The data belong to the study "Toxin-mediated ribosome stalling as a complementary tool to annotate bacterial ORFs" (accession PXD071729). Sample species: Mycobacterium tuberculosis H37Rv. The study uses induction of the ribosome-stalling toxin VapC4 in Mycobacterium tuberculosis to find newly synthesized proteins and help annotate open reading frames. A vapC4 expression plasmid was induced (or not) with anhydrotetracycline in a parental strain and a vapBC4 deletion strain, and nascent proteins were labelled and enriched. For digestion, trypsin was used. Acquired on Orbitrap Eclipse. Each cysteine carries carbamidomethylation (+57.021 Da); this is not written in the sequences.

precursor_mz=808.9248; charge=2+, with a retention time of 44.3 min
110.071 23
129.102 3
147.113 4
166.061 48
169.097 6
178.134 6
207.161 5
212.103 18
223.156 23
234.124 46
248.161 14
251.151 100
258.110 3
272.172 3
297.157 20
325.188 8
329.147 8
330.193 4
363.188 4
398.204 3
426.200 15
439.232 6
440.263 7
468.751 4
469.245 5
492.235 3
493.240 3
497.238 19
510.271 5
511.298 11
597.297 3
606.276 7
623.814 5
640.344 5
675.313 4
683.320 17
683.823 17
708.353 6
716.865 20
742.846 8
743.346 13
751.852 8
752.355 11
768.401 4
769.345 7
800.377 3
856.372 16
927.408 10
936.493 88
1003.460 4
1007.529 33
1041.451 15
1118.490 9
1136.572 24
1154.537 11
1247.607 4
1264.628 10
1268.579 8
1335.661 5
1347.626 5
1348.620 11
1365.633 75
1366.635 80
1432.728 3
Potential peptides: {"LAPAQEAPAQEAPAPR": "near certain, 99%"}
Elemental formula: C70H113N21O23 | Bonds covered: 11 of 15 | Taxon: Mycobacterium tuberculosis | Order taken from the database: L1-A2, P8-A9, P13-A14, P15-R16
Labelled peaks: y9 936.493; y10 1007.529; y11 1136.572; y14 2+ 716.865; internal PAQ 297.157; internal PAQEA 497.238; internal PAQE 426.200; y5 511.298; y12 1264.628; internal AQE 329.147; y4 440.263; y14-NH3 2+ 708.353; y13 1335.661; y12-H2O 2+ 623.814; y6 640.344; y7 768.401; y9 2+ 468.751; y12-NH3 1247.607; y14 1432.728; y2 272.172
Likely also present: IHPNINASYNEDTK (2+, m/z 808.39): y1 147.113; y2 248.161; b2 251.151; y3 363.188; y4 492.235; y5 606.276; y7 856.372; y8 927.408; y9 1041.451; y10 1154.537; y11 1268.579; y12 1365.633